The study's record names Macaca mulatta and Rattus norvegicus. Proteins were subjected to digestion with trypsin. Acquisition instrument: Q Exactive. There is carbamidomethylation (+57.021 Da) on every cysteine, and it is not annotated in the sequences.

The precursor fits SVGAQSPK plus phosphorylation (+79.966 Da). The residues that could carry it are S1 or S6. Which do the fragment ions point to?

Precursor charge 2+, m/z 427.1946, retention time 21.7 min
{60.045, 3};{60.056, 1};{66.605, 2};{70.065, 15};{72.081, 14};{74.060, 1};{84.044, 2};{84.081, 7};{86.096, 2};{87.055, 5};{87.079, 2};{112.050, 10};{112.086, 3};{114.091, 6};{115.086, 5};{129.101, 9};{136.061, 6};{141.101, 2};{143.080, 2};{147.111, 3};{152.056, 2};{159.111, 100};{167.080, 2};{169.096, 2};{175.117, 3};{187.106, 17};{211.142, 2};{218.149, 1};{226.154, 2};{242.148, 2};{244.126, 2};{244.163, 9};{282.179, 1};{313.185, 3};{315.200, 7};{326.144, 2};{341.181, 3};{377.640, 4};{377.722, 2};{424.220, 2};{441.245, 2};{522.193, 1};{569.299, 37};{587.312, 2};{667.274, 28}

The answer is S6, corresponding to SVGAQS[Phospho]PK. Take b2 at 187.106, b3 at 244.126 and y6 at 667.274: this evidence fits S6 and not S1.

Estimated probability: 99%
Fragment ions:
  60.045 a1
  70.065 imm(P)
  72.081 imm(V)
  84.044 imm(Q-NH3)
  84.081 imm(K-NH3)
  129.101 y1-H2O
  147.111 y1
  159.111 a2
  169.096 b2-H2O
  187.106 b2
  226.154 y2-H2O
  244.126 b3
  244.163 y2
  313.185 y3-H3PO4
  441.245 y4-H3PO4
  522.193 y4-NH3
  569.299 y6-H3PO4
  667.274 y6